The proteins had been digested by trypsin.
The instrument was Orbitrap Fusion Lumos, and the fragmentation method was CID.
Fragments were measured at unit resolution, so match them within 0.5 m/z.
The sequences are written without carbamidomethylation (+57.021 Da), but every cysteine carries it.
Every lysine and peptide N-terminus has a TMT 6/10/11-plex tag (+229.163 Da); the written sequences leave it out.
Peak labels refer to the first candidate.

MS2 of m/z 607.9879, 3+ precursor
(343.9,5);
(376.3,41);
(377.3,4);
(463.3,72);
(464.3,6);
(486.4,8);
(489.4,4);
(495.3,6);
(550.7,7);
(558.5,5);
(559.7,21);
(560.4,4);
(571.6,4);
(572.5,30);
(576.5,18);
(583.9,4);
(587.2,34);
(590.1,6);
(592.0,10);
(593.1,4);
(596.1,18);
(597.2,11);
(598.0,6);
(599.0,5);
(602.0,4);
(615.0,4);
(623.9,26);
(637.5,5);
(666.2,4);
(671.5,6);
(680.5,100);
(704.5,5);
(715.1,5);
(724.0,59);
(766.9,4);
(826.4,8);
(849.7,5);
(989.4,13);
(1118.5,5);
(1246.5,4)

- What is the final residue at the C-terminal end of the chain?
  The residue is lysine (K).

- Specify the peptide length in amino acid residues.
  11 residues in total.

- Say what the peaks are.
    376.3 y1
  463.3 y2
  576.5 y3
  704.5 y4
  826.4 b5
  989.4 b6
  495.3 b6^2
  1118.5 b7
  559.7 b7^2
  1246.5 b8
  623.9 b8^2
  680.5 b9^2
  724.0 b10^2
  558.5 y3-H2O
  486.4 b6-H2O^2
  550.7 b7-H2O^2
  671.5 b9-H2O^2
  602.0 p-H2O^3
  377.3 y1 M+1
  464.3 y2 M+1

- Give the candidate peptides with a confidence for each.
  YMSNTYEQLSK
How sure: secure, 99%
Other possibilities: none

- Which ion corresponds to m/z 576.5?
  The peak at m/z 576.5 comes from y3, that is, the last 3 residues (LSK), charge 1+.

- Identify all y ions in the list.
  y1, y2, y3 and y4.